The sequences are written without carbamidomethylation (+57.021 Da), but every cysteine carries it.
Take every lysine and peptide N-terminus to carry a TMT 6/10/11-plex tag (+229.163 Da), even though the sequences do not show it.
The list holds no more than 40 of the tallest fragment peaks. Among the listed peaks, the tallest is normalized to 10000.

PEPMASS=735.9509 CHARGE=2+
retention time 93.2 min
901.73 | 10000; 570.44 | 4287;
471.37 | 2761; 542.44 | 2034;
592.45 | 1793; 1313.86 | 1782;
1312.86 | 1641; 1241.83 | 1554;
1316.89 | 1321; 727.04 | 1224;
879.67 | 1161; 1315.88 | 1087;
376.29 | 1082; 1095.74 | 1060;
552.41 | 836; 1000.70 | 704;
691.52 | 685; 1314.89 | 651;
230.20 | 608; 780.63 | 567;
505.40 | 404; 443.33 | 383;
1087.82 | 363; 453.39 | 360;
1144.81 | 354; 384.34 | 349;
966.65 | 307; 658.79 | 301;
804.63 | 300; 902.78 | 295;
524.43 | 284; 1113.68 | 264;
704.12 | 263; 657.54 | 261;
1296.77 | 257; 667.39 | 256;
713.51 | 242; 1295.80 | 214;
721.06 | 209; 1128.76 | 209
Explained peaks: 376.29 -> y1; 505.40 -> y2; 592.45 -> y3; 691.52 -> y4; 804.63 -> y5; 901.73 -> y6; 1000.70 -> y7; 1087.82 -> y8; 1144.81 -> y9; 384.34 -> b2; 471.37 -> b3; 570.44 -> b4; 667.39 -> b5; 780.63 -> b6; 879.67 -> b7; 966.65 -> b8; 1095.74 -> b9; 453.39 -> b3-H2O; 552.41 -> b4-H2O; 443.33 -> a3; 542.44 -> a4; 727.04 -> p-H2O^2; 902.78 -> y6 iso1
Match: PGSVPLVSEK (prob. 0.99)
Chemical formula: C61[13C]8H117N13[15N]2O19
Error: +0.9 ppm
Share of listed intensity explained: 74%
Cleavages seen: 9 of 9
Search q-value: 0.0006
From protein: DDB1- and CUL4-associated factor 13 (DCAF13, Q9NV06)
Species: Homo sapiens
Measured neutral mass: 1469.887 Da
Residues whose order the peaks leave open: none

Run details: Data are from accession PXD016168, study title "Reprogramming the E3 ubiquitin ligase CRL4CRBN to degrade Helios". Sampled organism(s): Homo sapiens. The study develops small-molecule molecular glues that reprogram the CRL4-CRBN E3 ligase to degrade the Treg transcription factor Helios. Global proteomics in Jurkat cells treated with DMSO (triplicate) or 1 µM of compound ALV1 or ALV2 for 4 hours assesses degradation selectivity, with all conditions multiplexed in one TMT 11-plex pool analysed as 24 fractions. The sample: run type: fraction series; strain: Jurkat; material: cells; health: T-cell acute lymphoblastic leukemia cell line; time: 4 hours; tmt channels: vehicle (DMSO) x3, ALV1 1 µM, ALV2 1 µM; fraction: 19. Peptides were generated by digestion with trypsin. The spectra come from Orbitrap Fusion Lumos, and fragmentation was by CID. Expect fragment mass errors of up to 0.5 m/z.